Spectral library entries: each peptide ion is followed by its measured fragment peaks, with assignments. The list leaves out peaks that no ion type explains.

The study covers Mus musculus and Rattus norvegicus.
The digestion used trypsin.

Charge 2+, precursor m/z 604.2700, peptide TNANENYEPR
136.075 / 4% immonium Y
158.092 / 7% y1-NH3
175.119 / 10% y1
186.087 / 10% int(NA)
188.102 / 8% a2
198.087 / 7% b2-H2O
199.071 / 9% b2-NH3
216.097 / 82% b2
226.082 / 3% int(NE-H2O)
244.092 / 5% int(NE)
255.144 / 12% y2-NH3
269.124 / 5% b3-H2O
270.108 / 7% b3-NH3
272.171 / 100% y2
287.134 / 17% b3
384.149 / 7% b4-NH3
401.217 / 16% y3
513.193 / 6% b5-NH3
530.219 / 3% b5
564.277 / 29% y4
644.265 / 3% b6
661.291 / 6% y5-NH3
678.318 / 46% y5
790.333 / 4% y6-NH3
807.360 / 39% y6
904.376 / 9% y7-NH3
921.403 / 61% y7
975.415 / 9% y8-NH3
992.441 / 74% y8
1089.448 / 3% y9-NH3
1106.479 / 3% y9
Conf.: 99%

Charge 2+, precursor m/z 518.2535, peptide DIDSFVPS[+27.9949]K
120.081 / 17% immonium F
129.102 / 5% y1-H2O
130.086 / 1% y1-NH3
147.113 / 5% y1
185.092 / 1% int(PS[+27.9949]-CO)
201.123 / 100% a2
203.066 / 2% int(DS)
207.112 / 20% int(SF-CO)
208.113 / 1% int(SF-CO)+i
213.087 / 2% int(PS[+27.9949])
229.118 / 12% b2
235.107 / 5% int(SF)
244.129 / 6% y2-H2O
262.139 / 3% y2
332.123 / 14% int(DSF-H2O)
341.181 / 2% y3-H2O
344.145 / 3% b3
350.134 / 9% int(DSF)
359.191 / 47% y3
413.163 / 2% b4-H2O
449.204 / 2% int(DSFV)
458.261 / 6% y4
605.328 / 2% y5
692.360 / 5% y6
789.373 / 1% y7-H2O
807.384 / 17% y7
Conf.: 90%

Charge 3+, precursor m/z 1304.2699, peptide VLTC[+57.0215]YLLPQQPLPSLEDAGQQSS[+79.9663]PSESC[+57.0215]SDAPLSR
175.119 / 17% y1
226.118 / 17% int(PQ)
262.085 / 6% int(TC[+57.0215])
262.150 / 22% y2
324.099 / 9% int(C[+57.0215]Y)
339.201 / 8% int(LPQ)
354.176 / 37% int(PQQ)
425.146 / 9% int(TC[+57.0215]Y)
427.218 / 8% int(PSLE)
437.185 / 19% int(C[+57.0215]YL)
472.286 / 100% y4
538.230 / 19% int(LTC[+57.0215]Y)
542.241 / 11% int(PSLED)
543.323 / 62% y5
550.268 / 8% int(C[+57.0215]YLL)
564.311 / 34% int(PQQPL)
609.301 / 7% a5
619.287 / 9% b5-H2O
637.292 / 16% b5
653.285 / 10% y12(2+)
658.352 / 13% y6
722.394 / 11% a6
732.370 / 25% b6-H2O
745.384 / 16% y7
750.383 / 45% b6
835.471 / 10% a7
845.456 / 16% b7-H2O
846.448 / 7% b7-H2O+i
863.471 / 29% b7
905.411 / 16% y8
992.443 / 45% y9
1121.496 / 10% y10
1216.625 / 8% b10
1243.014 / 11% y23(2+)
1348.063 / 7% y25(2+)
1374.591 / 5% y13-H3PO4
1461.630 / 10% y14-H3PO4
1472.548 / 5% y13
1475.657 / 7% y28-H3PO4(2+)
1524.663 / 11% y28(2+)
1559.596 / 7% y14
Conf.: 90%